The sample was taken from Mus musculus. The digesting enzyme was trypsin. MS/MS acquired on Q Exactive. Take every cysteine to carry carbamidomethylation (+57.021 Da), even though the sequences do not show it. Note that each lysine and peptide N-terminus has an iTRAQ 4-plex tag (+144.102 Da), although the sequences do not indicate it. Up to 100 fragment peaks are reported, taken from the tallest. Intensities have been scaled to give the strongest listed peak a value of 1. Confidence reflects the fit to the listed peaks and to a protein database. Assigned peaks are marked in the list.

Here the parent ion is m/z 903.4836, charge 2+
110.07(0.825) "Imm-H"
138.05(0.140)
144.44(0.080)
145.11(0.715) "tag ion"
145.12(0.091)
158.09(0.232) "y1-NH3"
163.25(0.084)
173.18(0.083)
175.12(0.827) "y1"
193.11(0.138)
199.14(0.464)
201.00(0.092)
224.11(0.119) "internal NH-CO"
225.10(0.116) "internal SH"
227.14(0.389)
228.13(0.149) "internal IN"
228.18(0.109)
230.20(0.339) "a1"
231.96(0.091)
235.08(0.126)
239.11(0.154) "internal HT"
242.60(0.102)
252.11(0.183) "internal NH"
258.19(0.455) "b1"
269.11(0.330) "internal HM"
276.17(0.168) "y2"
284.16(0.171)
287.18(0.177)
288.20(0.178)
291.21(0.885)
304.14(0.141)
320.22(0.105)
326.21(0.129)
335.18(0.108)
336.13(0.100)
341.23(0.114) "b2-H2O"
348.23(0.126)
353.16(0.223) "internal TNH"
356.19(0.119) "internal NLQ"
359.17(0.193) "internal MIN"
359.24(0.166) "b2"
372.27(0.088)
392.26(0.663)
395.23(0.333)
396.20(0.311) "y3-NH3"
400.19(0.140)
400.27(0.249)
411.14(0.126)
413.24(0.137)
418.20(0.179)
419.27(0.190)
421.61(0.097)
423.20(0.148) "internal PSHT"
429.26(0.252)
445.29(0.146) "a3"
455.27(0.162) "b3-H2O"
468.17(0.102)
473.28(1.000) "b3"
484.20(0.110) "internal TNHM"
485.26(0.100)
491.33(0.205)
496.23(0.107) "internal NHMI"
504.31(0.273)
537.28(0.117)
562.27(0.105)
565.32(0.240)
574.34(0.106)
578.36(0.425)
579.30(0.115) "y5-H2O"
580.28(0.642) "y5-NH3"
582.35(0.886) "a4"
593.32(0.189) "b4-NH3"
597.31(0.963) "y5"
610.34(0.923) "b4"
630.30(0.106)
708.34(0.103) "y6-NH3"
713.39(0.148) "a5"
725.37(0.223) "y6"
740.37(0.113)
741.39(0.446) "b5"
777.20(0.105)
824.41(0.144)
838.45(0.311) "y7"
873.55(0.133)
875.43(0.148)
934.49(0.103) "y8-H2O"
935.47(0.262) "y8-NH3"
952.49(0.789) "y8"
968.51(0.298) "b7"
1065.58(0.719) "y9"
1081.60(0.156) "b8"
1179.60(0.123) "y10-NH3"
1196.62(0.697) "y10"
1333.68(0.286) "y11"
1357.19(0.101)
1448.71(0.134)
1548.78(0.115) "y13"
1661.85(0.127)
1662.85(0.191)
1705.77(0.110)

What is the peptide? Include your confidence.
LTNHMINLQPSHTR, probability 0.99

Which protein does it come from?
NADH-ubiquinone oxidoreductase chain 4 (Mtnd4, P03911), residues 419 to 432; it is shared, with other genes numbering 1.

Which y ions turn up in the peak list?
y1, y2, y5, y6, y7, y8, y9, y10, y11 and y13.